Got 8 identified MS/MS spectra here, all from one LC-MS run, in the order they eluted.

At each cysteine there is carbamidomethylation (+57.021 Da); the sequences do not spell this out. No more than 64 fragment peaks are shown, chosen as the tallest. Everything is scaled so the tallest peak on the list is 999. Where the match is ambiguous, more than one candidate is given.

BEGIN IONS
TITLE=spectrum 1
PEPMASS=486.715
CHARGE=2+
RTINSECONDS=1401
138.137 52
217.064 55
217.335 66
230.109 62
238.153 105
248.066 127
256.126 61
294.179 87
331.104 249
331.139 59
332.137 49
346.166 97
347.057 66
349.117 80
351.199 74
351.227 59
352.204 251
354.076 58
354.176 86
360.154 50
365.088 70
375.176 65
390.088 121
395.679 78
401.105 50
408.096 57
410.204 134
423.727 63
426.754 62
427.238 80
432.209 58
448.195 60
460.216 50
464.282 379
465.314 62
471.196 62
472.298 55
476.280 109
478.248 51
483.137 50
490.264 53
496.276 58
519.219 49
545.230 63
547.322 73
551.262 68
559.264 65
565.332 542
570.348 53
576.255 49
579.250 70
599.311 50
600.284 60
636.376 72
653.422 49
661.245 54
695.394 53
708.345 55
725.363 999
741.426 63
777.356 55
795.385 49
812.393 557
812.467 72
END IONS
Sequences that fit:
  CSCTLGFK	very strong
Order taken from the database: F7-K8
Peaks accounted for: 248.066: b2 | 294.179: y2 | 331.104: internal SCT-18 | 349.117: internal SCT | 351.199: y3 | 354.176: y6-18^2 | 390.088: b3-18 | 408.096: b3 | 464.282: y4 | 547.322: y5-18 | 565.332: y5 | 661.245: b6-18 | 708.345: y6-17 | 725.363: y6 | 812.393: y7

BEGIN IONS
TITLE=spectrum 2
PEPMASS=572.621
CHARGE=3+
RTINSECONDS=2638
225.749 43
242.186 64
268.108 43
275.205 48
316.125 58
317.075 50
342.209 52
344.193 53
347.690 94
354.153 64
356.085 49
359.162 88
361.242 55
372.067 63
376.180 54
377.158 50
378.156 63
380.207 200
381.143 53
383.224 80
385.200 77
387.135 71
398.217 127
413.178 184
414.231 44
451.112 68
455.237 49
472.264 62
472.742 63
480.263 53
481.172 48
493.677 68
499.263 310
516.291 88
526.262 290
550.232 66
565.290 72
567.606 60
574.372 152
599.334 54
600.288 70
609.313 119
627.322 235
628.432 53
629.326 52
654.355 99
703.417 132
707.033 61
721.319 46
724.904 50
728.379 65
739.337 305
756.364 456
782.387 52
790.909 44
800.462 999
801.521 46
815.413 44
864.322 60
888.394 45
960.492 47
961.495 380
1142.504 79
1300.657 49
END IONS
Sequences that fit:
  HFLTQECPEWLKK	very strong
Order taken from the database: H1-L3, W10-L11
Peaks accounted for: 242.186: internal LK | 275.205: y2 | 380.207: b3-18 | 387.135: internal ECP | 398.217: b3 | 413.178: internal PEW | 499.263: b4 | 526.262: internal PEWL | 574.372: y4 | 600.288: y9-18^2 | 609.313: y9^2 | 627.322: b5 | 654.355: internal PEWLK | 703.417: y5 | 721.319: b11^2 | 739.337: b6-17 | 756.364: b6 | 800.462: y6 | 960.492: y7 | 1142.504: b9 | 1300.657: y10-18

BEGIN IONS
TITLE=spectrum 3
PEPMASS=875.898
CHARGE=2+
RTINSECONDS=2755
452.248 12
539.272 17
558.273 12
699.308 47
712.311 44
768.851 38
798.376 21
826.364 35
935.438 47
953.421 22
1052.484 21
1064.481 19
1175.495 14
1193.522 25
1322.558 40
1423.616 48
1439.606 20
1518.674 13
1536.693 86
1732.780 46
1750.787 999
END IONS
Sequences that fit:
  VDLTEEEHVCSSAFK	very strong
Order taken from the database: S12-K15
Peaks accounted for: 452.248: y4 | 539.272: y5 | 558.273: b5 | 699.308: y6 | 712.311: y12^2 | 768.851: y13^2 | 798.376: y7 | 826.364: y14^2 | 935.438: y8 | 953.421: b8 | 1052.484: b9 | 1064.481: y9 | 1175.495: y10-18 | 1193.522: y10 | 1322.558: y11 | 1423.616: y12 | 1439.606: b13-18 | 1518.674: y13-18 | 1536.693: y13 | 1750.787: p

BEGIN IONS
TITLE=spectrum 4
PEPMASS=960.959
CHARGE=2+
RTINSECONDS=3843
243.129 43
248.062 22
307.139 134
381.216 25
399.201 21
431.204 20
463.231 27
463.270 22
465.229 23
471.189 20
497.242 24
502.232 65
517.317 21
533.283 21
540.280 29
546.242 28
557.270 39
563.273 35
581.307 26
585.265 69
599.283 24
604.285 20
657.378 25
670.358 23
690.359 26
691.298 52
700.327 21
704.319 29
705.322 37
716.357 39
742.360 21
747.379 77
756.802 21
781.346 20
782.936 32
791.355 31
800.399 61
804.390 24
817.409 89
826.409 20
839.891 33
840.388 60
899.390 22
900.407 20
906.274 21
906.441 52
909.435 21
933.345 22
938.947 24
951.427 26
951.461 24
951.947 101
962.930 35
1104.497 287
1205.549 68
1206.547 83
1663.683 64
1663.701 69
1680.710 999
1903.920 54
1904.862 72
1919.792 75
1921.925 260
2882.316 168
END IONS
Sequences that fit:
  IEVCTLTPDTIDDDSVK	strong
Order taken from the database: I1-E2, V3-C4, T5-L6, P8-K17
Peaks accounted for: 502.232: b4 | 546.242: y5-17 | 585.265: b5-18 | 716.357: b6 | 781.346: y14-18^2 | 817.409: b7 | 839.891: y15^2 | 840.388: y15^2 isotope | 951.947: p-18^2 | 1104.497: y10 | 1205.549: y11 | 1206.547: y11 isotope

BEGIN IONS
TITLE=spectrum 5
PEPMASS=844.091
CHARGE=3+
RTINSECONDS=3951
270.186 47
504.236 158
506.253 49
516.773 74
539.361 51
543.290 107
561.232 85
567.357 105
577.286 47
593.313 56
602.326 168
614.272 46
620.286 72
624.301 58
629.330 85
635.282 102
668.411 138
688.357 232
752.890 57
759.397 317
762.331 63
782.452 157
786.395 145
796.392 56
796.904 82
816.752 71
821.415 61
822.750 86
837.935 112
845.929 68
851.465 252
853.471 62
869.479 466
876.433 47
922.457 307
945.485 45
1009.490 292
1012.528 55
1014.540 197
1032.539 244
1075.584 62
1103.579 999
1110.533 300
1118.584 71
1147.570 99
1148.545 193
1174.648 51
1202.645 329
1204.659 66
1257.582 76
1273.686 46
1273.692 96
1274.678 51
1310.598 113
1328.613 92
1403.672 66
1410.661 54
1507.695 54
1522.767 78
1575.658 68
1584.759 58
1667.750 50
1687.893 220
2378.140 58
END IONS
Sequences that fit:
  RLPSLTNSYAVAM(+15.99)TSYALANENK	very strong
Order taken from the database: R1-L2, P3-L5, L18-A19, N20-K23
Peaks accounted for: 270.186: b2 | 504.236: y4 | 516.773: b9^2 | 539.361: a5 | 543.290: b10-18^2 | 567.357: b5 | 593.313: b11-17^2 | 620.286: y11-18^2 | 668.411: b6 | 688.357: y6 | 759.397: y7 | 782.452: b7 | 796.392: b15-17^2 | 822.750: p-64^3 | 851.465: b8-18 | 869.479: b8 | 922.457: y8 | 1009.490: y9 | 1014.540: b9-18 | 1032.539: b9 | 1075.584: a10 | 1103.579: b10 | 1110.533: y10 | 1174.648: a11 | 1202.645: b11 | 1257.582: y11 | 1273.692: b12 | 1310.598: y12-18 | 1328.613: y12 | 1403.672: b13-17 | 1410.661: y13-17

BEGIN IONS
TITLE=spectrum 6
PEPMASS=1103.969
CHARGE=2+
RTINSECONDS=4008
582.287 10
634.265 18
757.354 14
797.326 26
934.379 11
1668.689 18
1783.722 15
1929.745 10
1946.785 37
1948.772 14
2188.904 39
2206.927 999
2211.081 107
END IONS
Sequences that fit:
  FIYDAFCENLHYNEDEK	strong
Order taken from the database: F1-I2, A5-F6, C7-L10, N13-K17
Peaks accounted for: 634.265: y5 | 757.354: b6 | 797.326: y6 | 934.379: y7 | 1668.689: y13 | 1783.722: y14 | 1929.745: y15-17 | 1946.785: y15 | 2206.927: p

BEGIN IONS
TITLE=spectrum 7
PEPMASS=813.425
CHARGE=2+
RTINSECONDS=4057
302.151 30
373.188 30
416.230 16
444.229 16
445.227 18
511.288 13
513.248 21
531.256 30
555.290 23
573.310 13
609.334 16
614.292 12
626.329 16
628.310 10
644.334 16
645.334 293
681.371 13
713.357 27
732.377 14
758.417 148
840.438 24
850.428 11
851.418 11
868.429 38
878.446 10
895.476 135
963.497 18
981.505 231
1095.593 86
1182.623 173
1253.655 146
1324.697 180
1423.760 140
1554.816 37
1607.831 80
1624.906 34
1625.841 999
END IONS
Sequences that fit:
  AMVAASLSHLPLMER	very strong
Order taken from the database: P11-R15
Peaks accounted for: 302.151: b3 | 373.188: b4 | 416.230: a5 | 444.229: b5 | 513.248: b6-18 | 531.256: b6 | 626.329: b7-18 | 628.310: y5-17 | 644.334: b7 | 645.334: y5 | 713.357: b8-18 | 758.417: y6 | 840.438: a9 | 868.429: b9 | 878.446: y7-17 | 895.476: y7 | 963.497: b10-18 | 981.505: b10 | 1095.593: y9 | 1182.623: y10 | 1253.655: y11 | 1324.697: y12 | 1423.760: y13 | 1554.816: y14 | 1625.841: p

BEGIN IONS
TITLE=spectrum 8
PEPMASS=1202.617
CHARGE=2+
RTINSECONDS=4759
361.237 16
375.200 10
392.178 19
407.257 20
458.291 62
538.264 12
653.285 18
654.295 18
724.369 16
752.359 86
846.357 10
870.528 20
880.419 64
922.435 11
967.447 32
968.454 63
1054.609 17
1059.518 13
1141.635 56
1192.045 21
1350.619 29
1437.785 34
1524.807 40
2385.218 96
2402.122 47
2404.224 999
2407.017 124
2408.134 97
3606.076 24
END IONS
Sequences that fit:
  NFLYDVQSPAQSPSPTTLPLTK	strong
Order taken from the database: N1-L3, P9-Q11, P13-S14, P15-L18, L20-K22
Peaks accounted for: 361.237: y3 | 375.200: b3 | 392.178: internal LYD | 458.291: y4 | 538.264: b4 | 653.285: b5 | 752.359: b6 | 870.528: y8 | 880.419: b7 | 967.447: b8 | 1054.609: y10 | 1141.635: y11 | 1350.619: b12 | 1437.785: y14 | 1524.807: y15 | 2404.224: p

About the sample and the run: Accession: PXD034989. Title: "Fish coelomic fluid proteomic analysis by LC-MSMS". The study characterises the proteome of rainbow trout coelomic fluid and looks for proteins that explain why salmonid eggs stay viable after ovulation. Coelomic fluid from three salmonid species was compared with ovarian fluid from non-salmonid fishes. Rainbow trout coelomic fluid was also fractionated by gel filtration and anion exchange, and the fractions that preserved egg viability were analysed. The digesting enzyme was trypsin. For these measurements the instrument was timsTOF Pro.